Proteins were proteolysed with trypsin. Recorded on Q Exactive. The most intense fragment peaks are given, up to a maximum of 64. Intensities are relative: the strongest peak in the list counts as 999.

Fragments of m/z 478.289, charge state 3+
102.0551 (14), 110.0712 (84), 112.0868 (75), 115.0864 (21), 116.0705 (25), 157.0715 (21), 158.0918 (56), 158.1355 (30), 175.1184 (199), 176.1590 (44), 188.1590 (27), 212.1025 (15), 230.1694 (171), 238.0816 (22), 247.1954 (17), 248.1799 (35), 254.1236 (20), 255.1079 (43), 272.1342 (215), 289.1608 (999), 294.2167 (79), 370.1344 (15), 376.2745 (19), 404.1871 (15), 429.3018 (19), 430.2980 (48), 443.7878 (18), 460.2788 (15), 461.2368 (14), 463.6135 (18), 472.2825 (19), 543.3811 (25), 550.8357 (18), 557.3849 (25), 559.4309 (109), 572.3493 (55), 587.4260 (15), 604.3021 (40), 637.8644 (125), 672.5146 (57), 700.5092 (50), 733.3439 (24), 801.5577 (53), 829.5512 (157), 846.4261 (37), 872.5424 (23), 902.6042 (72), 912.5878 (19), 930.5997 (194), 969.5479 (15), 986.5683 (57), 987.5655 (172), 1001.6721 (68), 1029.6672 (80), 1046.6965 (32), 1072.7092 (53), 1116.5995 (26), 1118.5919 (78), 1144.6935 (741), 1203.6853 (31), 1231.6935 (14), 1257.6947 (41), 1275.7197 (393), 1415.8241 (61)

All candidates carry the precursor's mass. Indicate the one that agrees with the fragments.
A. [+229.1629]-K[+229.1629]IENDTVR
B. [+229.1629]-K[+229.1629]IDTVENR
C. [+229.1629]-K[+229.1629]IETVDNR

Final answer: C, [+229.1629]-K[+229.1629]IETVDNR.

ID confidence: highly likely
Fragment assignments:
102.0551	imm. E
112.0868	imm. R-NH3
158.0918	y1-NH3
175.1184	y1
230.1694	whole tag
272.1342	y2-NH3
289.1608	y2
294.2167	b1²⁺
404.1871	y3
472.2825	p-H2O³⁺
559.4309	a1
587.4260	b1
604.3021	y5
672.5146	a2
700.5092	b2
733.3439	y6
801.5577	a3
829.5512	b3
846.4261	y7
902.6042	a4
912.5878	b4-H2O
930.5997	b4
1001.6721	a5
1029.6672	b5
1144.6935	b6